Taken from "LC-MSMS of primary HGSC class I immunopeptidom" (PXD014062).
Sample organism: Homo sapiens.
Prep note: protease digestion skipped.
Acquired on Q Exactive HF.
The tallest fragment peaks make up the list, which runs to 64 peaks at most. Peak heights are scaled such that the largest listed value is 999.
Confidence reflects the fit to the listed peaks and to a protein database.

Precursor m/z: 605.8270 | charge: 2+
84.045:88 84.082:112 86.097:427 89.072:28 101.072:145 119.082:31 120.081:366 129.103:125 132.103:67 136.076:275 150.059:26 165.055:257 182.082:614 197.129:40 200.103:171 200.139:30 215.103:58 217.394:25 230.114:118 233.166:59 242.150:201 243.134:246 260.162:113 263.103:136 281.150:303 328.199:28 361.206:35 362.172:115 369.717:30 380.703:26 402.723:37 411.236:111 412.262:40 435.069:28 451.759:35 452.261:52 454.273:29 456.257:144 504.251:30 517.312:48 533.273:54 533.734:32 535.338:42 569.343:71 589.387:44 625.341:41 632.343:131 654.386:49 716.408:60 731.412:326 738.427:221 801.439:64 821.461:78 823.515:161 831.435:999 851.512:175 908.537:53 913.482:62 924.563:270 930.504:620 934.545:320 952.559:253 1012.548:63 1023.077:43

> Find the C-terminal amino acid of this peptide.
Y, tyrosine.

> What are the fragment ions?
mz,ion
182.082,y1
281.150,y2
200.103,b2
328.199,b3
456.257,b4
569.343,b5
716.408,b6
831.435,b7
930.504,b8
913.482,b8-NH3
1012.548,b9-NH3
215.103,DV internal
242.150,QI internal
263.103,FD internal
362.172,FDV internal
517.312,KQIF internal
84.045,imm(Q-NH3)
84.082,imm(K-NH3)
86.097,imm(L/I)
101.072,imm(Q)
120.081,imm(F)
136.076,imm(Y)

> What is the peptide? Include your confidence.
* AQKQIFDVVY | 99%
Probable second peptide in the scan: LPRSIGNLTQL, 2+, precursor 606.36. Ions: y1 132.103, y2 260.162, y3 361.206, b7 738.427, b8 851.512, b9 952.559